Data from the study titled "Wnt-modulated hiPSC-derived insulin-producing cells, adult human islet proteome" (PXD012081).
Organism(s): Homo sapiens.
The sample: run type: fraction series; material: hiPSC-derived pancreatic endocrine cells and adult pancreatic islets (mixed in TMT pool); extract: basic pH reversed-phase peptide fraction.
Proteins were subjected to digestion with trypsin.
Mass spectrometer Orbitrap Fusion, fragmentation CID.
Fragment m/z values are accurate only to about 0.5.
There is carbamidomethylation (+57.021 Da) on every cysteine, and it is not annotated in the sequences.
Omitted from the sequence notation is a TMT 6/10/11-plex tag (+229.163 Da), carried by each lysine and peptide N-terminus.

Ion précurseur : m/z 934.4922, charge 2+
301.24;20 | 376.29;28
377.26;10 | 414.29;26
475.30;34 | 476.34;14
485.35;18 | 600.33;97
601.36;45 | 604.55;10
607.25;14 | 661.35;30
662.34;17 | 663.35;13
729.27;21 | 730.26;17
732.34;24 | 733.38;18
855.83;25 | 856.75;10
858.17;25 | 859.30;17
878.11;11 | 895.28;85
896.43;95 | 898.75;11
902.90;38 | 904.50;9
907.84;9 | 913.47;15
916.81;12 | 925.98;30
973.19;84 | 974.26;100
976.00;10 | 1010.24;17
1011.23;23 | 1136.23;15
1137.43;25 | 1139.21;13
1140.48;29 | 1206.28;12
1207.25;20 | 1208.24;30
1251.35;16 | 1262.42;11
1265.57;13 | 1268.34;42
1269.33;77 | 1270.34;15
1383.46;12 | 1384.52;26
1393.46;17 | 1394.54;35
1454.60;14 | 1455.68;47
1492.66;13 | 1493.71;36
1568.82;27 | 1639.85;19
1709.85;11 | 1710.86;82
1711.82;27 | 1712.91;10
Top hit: AIADEEDYAGEVK
Match probability: 99%
Not ruled out: n/a
Share of listed intensity explained: 36%
Bond coverage: 11 of 12
Organism: Homo sapiens
Peptide ends: one end was not made by the enzyme
Order not shown by the fragments: E6-D7
Labelled peaks: 376.29 -> y1 | 475.30 -> y2 | 604.55 -> y3 | 661.35 -> y4 | 732.34 -> y5 | 895.28 -> y6 | 1268.34 -> y9 | 1383.46 -> y10 | 1454.60 -> y11 | 301.24 -> b1 | 414.29 -> b2 | 485.35 -> b3 | 600.33 -> b4 | 729.27 -> b5 | 973.19 -> b7 | 1393.46 -> b11 | 1492.66 -> b12 | 377.26 -> y1+i | 476.34 -> y2+i | 601.36 -> b4+i